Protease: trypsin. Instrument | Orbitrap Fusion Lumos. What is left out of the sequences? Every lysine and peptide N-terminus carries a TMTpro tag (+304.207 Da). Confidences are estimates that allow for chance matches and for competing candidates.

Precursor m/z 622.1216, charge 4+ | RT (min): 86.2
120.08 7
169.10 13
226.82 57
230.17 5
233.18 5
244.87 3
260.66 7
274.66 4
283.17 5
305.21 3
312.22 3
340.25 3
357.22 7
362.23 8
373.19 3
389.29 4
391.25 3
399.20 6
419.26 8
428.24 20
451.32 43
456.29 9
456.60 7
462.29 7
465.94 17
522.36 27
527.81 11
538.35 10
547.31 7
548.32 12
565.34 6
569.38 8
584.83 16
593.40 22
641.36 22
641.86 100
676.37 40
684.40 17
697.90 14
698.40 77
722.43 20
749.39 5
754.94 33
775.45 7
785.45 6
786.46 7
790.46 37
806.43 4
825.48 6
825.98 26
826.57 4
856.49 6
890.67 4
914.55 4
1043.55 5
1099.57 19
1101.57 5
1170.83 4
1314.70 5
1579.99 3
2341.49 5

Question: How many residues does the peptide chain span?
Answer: Residue count: 15.

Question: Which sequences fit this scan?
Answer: KEGMNNIIAAIEAAK
Match confidence: secure

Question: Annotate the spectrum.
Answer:
  305.21 intact tag
  451.32 y(1)
  462.29 b(3)^2
  522.36 y(2)
  527.81 b(4)^2
  584.83 b(5)^2
  593.40 y(3)
  641.86 b(6)^2
  698.40 b(7)^2
  722.43 y(4)
  754.94 b(8)^2
  790.46 b(9)^2
  825.98 b(10)^2

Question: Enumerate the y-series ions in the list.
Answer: y1, y2, y3 and y4.